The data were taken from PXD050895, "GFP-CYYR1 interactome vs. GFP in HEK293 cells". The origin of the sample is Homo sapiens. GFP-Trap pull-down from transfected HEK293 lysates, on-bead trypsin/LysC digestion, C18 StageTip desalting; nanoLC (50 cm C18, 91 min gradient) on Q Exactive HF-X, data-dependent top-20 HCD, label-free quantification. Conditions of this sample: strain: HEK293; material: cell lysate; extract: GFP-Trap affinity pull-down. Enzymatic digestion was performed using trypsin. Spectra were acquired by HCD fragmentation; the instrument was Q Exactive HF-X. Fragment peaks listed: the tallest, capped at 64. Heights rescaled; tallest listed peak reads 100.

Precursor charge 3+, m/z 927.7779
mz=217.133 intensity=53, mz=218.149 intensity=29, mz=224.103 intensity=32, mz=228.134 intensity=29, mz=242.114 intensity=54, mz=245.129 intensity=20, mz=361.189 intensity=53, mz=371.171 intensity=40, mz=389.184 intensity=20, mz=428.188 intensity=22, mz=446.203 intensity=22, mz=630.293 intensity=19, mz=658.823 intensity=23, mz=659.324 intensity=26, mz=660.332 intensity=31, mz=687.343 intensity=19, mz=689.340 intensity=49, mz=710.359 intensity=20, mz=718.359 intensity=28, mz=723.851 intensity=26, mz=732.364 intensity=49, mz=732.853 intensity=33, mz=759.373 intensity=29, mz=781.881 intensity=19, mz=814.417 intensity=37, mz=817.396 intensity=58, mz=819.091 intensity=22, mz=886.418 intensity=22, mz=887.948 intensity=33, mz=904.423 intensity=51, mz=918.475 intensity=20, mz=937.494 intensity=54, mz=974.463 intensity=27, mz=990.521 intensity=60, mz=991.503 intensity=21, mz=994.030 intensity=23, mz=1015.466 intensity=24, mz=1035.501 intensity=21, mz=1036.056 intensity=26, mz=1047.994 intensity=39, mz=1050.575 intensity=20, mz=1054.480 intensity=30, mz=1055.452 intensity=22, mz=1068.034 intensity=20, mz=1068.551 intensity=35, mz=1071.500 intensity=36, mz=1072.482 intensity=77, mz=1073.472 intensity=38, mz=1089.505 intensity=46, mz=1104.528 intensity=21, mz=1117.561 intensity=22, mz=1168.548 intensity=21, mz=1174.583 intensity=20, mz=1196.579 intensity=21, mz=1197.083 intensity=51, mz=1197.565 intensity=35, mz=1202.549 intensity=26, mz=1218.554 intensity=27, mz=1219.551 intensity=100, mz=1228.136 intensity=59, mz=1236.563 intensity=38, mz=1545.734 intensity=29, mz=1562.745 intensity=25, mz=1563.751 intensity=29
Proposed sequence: SGPFGQIFRPDNFVFGQ[-17.0265]SGAGNNWAK
Confidence: 70%
Observed mass: 2780.312 Da
Ions assigned: 218.149 is y2, 689.340 is y6, 817.396 is y8, 904.423 is y9, 1015.466 is y10, 1072.482 is y11, 1219.551 is y12, 974.463 is y18++, 1047.994 is y19++, 1104.528 is y20++, 1168.548 is y21++, 1197.083 is y22++, 242.114 is b3, 389.184 is b4, 446.203 is b5, 687.343 is b7, 990.521 is b9, 658.823 is b12++, 732.364 is b13++, 1562.745 is b14, 781.881 is b14++, 886.418 is y9-H2O, 1054.480 is y11-H2O, 1055.452 is y11-NH3, 224.103 is b3-H2O, 371.171 is b4-H2O, 428.188 is b5-H2O, 723.851 is b13-NH3++, 1545.734 is b14-NH3, 361.189 is a4, 217.133 is PF-CO internal, 245.129 is PF internal, 659.324 is b12++ isotope, 1563.751 is b14 isotope